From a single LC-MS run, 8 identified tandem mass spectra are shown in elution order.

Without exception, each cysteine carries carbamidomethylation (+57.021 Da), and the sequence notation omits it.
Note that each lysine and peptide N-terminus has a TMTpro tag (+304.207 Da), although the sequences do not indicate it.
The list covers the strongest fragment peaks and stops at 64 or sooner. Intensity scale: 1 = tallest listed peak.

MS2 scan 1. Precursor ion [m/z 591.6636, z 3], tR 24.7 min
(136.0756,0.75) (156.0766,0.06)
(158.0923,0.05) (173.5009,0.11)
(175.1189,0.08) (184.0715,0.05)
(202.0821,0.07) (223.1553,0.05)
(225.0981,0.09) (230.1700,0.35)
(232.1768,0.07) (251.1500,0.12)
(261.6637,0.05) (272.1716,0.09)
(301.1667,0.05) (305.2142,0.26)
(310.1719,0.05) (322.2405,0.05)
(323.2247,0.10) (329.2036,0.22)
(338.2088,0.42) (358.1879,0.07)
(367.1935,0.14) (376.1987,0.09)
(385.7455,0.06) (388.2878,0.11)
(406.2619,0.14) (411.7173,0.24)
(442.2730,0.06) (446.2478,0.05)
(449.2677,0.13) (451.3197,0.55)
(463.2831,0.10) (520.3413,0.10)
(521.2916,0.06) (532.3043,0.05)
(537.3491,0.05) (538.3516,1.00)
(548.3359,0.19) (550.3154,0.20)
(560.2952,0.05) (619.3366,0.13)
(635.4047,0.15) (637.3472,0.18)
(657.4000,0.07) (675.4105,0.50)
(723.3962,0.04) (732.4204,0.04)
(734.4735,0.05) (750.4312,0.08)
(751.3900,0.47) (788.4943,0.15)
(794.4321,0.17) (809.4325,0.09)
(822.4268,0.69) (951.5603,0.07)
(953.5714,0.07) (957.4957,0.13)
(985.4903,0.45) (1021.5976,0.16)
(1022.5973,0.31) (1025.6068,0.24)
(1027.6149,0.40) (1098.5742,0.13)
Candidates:
* TGSSNAYLHSK (99%)
Labelled peaks: 136.0756 [Y immonium] | 184.0715 [int SN-H2O] | 202.0821 [int SN] | 223.1553 [int LH-CO] | 225.0981 [int HS] | 251.1500 [int LH] | 305.2142 [intact tag] | 329.2036 [y3-H2O++] | 338.2088 [y3++] | 385.7455 [y4-H2O++] | 406.2619 [b1] | 451.3197 [y1] | 463.2831 [b2] | 520.3413 [y2-H2O] | 532.3043 [b3-H2O] | 538.3516 [y2] | 550.3154 [b3] | 619.3366 [b4-H2O] | 637.3472 [b4] | 657.4000 [y3-H2O] | 675.4105 [y3] | 723.3962 [a5] | 751.3900 [b5] | 788.4943 [y4] | 794.4321 [a6] | 822.4268 [b6] | 951.5603 [y5] | 957.4957 [a7] | 985.4903 [b7] | 1022.5973 [y6] | 1098.5742 [b8]

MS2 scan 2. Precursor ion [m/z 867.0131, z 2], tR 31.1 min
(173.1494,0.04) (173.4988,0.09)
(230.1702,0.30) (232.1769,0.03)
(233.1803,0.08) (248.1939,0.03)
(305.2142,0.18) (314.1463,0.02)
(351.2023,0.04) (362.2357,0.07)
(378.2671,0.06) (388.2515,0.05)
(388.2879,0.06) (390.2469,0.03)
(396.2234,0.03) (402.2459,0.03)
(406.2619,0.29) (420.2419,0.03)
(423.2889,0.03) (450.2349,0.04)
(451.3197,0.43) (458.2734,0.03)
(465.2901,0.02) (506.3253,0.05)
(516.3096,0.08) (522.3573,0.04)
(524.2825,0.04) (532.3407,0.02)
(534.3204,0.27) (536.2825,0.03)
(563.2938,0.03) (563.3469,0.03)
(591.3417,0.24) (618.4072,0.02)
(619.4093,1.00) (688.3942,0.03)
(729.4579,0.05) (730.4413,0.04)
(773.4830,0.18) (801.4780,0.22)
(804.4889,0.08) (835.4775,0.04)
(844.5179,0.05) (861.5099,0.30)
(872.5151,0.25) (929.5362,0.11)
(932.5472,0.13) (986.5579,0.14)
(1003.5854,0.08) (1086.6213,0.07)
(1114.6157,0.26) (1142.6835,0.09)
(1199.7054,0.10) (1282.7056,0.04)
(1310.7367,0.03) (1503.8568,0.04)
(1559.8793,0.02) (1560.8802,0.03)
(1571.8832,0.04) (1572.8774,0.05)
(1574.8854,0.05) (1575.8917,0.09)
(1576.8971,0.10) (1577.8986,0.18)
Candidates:
* TQGPLAGGQPAK (99%)
Labelled peaks: 305.2142 [intact tag] | 314.1463 [int AGGQ] | 378.2671 [a1] | 396.2234 [int QGPL] | 406.2619 [b1] | 451.3197 [y1] | 506.3253 [a2] | 516.3096 [b2-H2O] | 522.3573 [y2] | 524.2825 [int PLAGGQ] | 534.3204 [b2] | 563.3469 [a3] | 591.3417 [b3] | 619.4093 [y3] | 688.3942 [b4] | 729.4579 [y4-H2O] | 730.4413 [y4-NH3] | 773.4830 [a5] | 801.4780 [b5] | 804.4889 [y5] | 844.5179 [a6] | 861.5099 [y6] | 872.5151 [b6] | 929.5362 [b7] | 932.5472 [y7] | 986.5579 [b8] | 1086.6213 [a9] | 1114.6157 [b9] | 1142.6835 [y9] | 1199.7054 [y10] | 1282.7056 [b11] | 1310.7367 [y11-NH3]

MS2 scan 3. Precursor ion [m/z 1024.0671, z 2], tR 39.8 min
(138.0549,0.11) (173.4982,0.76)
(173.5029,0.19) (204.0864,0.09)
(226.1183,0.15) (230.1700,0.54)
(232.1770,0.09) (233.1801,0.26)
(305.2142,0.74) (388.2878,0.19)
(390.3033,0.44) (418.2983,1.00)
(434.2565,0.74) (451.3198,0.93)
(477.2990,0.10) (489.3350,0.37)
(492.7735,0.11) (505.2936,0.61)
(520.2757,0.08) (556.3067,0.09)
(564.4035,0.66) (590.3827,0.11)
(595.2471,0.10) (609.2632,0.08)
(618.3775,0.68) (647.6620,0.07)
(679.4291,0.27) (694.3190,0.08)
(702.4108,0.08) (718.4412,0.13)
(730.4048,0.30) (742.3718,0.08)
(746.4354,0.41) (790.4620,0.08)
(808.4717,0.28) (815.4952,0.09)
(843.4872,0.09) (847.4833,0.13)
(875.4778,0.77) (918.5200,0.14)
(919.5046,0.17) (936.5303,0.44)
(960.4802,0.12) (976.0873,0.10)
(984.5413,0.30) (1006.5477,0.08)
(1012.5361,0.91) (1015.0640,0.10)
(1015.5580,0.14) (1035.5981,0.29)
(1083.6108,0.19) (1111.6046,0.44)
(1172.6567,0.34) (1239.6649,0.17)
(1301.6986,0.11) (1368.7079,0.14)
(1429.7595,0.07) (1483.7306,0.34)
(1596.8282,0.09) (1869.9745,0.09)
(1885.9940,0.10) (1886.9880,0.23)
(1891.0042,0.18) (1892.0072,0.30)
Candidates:
* IAEQEHVQEDLK (99%)
Labelled peaks: 305.2142 [intact tag] | 390.3033 [a1] | 418.2983 [b1] | 451.3198 [y1] | 489.3350 [b2] | 556.3067 [b7++] | 564.4035 [y2] | 590.3827 [a3] | 618.3775 [b3] | 679.4291 [y3] | 718.4412 [a4] | 742.3718 [b10++] | 746.4354 [b4] | 790.4620 [y4-H2O] | 808.4717 [y4] | 847.4833 [a5] | 875.4778 [b5] | 918.5200 [y5-H2O] | 919.5046 [y5-NH3] | 936.5303 [y5] | 984.5413 [a6] | 1012.5361 [b6] | 1015.0640 [prec-H2O++] | 1015.5580 [prec-NH3++] | 1035.5981 [y6] | 1083.6108 [a7] | 1111.6046 [b7] | 1172.6567 [y7] | 1239.6649 [b8] | 1301.6986 [y8] | 1368.7079 [b9] | 1429.7595 [y9] | 1483.7306 [b10] | 1596.8282 [b11]

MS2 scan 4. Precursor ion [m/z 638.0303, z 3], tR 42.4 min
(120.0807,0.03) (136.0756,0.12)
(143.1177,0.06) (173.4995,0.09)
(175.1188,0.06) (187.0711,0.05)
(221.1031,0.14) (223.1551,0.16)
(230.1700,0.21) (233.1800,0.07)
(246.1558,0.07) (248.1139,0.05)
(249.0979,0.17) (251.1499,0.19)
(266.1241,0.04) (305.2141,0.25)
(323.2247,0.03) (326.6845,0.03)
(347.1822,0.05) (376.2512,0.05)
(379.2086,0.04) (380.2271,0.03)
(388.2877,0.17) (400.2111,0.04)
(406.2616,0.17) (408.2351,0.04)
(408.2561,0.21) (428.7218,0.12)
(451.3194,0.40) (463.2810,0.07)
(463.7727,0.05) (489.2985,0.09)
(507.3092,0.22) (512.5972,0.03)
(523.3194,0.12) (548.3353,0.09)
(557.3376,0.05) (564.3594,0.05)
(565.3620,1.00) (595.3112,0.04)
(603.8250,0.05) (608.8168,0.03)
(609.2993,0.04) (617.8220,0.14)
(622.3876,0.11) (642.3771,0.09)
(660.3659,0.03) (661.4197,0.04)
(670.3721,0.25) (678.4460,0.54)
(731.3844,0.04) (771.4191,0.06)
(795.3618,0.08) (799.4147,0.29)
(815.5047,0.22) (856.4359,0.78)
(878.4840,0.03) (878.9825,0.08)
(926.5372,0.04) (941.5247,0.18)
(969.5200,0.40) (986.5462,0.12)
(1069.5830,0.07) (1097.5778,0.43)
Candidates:
* TTYEGLQHLNK (99%)
Labelled peaks: 136.0756 [Y immonium] | 187.0711 [int EG] | 223.1551 [int HL-CO] | 251.1499 [int HL] | 266.1241 [int QH] | 305.2141 [intact tag] | 379.2086 [int LQH] | 406.2616 [b1] | 408.2561 [y4++] | 451.3194 [y1] | 463.7727 [y5-NH3++] | 489.2985 [b2-H2O] | 507.3092 [b2] | 548.3353 [y2-NH3] | 557.3376 [y7++] | 565.3620 [y2] | 608.8168 [b8-H2O++] | 617.8220 [b8++] | 642.3771 [a3] | 661.4197 [y3-NH3] | 670.3721 [b3] | 678.4460 [y3] | 731.3844 [b10++] | 771.4191 [a4] | 799.4147 [b4] | 815.5047 [y4] | 856.4359 [b5] | 926.5372 [y5-NH3] | 941.5247 [a6] | 969.5200 [b6] | 1069.5830 [a7] | 1097.5778 [b7]

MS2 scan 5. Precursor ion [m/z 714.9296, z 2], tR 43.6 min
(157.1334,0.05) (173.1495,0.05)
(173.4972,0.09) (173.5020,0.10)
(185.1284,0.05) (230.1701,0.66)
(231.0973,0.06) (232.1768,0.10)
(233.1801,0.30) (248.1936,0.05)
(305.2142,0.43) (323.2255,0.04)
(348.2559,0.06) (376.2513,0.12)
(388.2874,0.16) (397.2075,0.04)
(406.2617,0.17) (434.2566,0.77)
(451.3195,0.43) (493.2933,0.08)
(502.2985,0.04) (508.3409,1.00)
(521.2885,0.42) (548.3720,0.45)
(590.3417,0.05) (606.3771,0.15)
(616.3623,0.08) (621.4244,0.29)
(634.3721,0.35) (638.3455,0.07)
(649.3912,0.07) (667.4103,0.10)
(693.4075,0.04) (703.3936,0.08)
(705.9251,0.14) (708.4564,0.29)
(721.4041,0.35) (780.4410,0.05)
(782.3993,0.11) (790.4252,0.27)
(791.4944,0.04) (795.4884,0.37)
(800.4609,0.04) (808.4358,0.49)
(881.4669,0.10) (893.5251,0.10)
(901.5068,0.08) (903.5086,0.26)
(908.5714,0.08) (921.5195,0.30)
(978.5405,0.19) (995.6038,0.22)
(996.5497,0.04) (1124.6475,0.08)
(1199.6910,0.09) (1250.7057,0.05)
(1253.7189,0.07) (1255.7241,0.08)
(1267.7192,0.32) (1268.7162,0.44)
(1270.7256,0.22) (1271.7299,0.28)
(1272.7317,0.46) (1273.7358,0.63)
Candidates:
* ESLSSIGK (99%)
Labelled peaks: 305.2142 [intact tag] | 406.2617 [a1] | 434.2566 [b1] | 451.3195 [y1] | 493.2933 [a2] | 508.3409 [y2] | 521.2885 [b2] | 606.3771 [a3] | 616.3623 [b3-H2O] | 621.4244 [y3] | 634.3721 [b3] | 693.4075 [a4] | 703.3936 [b4-H2O] | 705.9251 [prec-H2O++] | 708.4564 [y4] | 721.4041 [b4] | 780.4410 [a5] | 790.4252 [b5-H2O] | 795.4884 [y5] | 808.4358 [b5] | 893.5251 [a6] | 903.5086 [b6-H2O] | 908.5714 [y6] | 921.5195 [b6] | 978.5405 [b7] | 995.6038 [y7]

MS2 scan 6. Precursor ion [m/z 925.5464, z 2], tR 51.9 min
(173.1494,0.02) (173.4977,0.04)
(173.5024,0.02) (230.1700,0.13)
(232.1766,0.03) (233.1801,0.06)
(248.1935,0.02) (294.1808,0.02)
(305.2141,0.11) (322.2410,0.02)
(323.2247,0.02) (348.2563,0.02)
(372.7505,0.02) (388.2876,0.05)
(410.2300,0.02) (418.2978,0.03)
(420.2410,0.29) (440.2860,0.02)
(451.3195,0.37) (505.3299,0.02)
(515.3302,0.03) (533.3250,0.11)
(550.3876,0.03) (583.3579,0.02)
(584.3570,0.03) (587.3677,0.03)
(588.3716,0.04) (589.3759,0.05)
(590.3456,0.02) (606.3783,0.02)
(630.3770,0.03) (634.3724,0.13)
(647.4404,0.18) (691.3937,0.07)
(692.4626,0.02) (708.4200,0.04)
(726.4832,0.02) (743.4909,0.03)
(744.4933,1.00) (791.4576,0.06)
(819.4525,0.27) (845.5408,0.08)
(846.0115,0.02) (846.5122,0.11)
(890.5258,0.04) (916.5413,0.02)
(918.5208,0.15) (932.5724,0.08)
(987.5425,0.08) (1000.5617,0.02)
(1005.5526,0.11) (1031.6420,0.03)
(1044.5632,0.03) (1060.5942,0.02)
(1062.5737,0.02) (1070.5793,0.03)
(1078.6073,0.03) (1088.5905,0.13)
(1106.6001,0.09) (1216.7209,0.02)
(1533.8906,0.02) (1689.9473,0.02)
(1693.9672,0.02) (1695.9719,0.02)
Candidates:
* DLTGQVSTPPVK (99%)
Labelled peaks: 294.1808 [int PPV] | 305.2141 [intact tag] | 420.2410 [b1] | 451.3195 [y1] | 505.3299 [a2] | 533.3250 [b2] | 550.3876 [y2] | 606.3783 [a3] | 634.3724 [b3] | 647.4404 [y3] | 691.3937 [b4] | 726.4832 [y4-H2O] | 744.4933 [y4] | 791.4576 [a5] | 819.4525 [b5] | 845.5408 [y5] | 890.5258 [a6] | 916.5413 [prec-H2O++] | 918.5208 [b6] | 932.5724 [y6] | 987.5425 [b7-H2O] | 1005.5526 [b7] | 1031.6420 [y7] | 1078.6073 [a8] | 1088.5905 [b8-H2O] | 1106.6001 [b8] | 1216.7209 [y9]

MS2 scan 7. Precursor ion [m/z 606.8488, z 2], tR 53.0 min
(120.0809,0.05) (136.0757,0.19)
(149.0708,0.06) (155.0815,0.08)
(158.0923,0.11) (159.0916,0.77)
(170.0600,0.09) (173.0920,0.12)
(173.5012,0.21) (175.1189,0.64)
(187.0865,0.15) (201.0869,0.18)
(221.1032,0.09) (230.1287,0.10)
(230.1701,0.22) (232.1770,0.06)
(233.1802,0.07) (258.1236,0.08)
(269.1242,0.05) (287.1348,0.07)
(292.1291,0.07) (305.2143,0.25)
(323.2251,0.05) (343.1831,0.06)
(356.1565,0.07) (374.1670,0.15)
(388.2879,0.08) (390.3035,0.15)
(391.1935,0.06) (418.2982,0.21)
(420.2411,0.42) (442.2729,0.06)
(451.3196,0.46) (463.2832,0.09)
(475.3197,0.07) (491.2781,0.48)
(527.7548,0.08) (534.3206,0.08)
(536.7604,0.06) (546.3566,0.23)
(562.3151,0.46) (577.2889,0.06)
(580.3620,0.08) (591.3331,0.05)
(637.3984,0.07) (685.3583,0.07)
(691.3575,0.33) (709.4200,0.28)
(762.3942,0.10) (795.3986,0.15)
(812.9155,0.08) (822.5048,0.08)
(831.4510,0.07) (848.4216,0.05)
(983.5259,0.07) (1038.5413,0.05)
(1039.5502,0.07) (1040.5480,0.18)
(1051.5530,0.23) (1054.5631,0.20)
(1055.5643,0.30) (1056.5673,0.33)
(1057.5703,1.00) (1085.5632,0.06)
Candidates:
* IGAYLSER (99%)
Labelled peaks: 136.0757 [Y immonium] | 158.0923 [y1-NH3] | 175.1189 [y1] | 287.1348 [y2-NH3] | 292.1291 [int GAY] | 305.2143 [intact tag] | 374.1670 [y3-NH3] | 390.3035 [a1] | 391.1935 [y3] | 418.2982 [b1] | 475.3197 [b2] | 546.3566 [b3] | 709.4200 [b4] | 795.3986 [y7] | 822.5048 [b5]

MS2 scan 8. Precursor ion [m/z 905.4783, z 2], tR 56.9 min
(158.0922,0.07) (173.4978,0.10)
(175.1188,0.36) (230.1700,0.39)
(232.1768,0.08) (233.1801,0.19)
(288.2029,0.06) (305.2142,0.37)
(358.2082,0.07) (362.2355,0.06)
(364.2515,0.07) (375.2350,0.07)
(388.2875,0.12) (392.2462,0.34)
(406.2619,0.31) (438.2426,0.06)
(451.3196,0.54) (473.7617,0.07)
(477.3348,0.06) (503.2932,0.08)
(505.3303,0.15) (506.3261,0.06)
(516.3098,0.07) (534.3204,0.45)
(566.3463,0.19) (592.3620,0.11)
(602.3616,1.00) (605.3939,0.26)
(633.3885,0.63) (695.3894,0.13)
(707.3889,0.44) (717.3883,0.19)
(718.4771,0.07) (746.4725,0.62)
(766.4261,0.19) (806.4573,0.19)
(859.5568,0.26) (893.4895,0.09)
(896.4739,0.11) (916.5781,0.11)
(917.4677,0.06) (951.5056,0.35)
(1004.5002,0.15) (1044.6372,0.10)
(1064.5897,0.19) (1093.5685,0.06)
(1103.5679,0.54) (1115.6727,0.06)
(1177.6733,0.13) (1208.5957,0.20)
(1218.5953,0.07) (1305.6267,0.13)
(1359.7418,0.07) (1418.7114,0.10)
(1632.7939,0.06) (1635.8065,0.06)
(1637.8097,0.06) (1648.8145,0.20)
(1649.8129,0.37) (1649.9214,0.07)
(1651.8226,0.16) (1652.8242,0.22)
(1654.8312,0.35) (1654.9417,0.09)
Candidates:
* SLSDVSAEDVQSLR (99%)
Labelled peaks: 158.0922 [y1-NH3] | 175.1188 [y1] | 288.2029 [y2] | 305.2142 [intact tag] | 358.2082 [y3-NH3] | 364.2515 [a1] | 375.2350 [y3] | 392.2462 [b1] | 477.3348 [a2] | 503.2932 [y4] | 505.3303 [b2] | 592.3620 [b3] | 602.3616 [y5] | 707.3889 [b4] | 717.3883 [y6] | 806.4573 [b5] | 893.4895 [b6] | 896.4739 [prec-H2O++] | 917.4677 [y8] | 1004.5002 [y9] | 1093.5685 [b8] | 1103.5679 [y10] | 1208.5957 [b9] | 1218.5953 [y11] | 1305.6267 [y12] | 1418.7114 [y13]

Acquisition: Sample from Rattus norvegicus. Enzyme used for proteolysis: trypsin. Acquisition details: instrument Orbitrap Fusion, fragmentation HCD.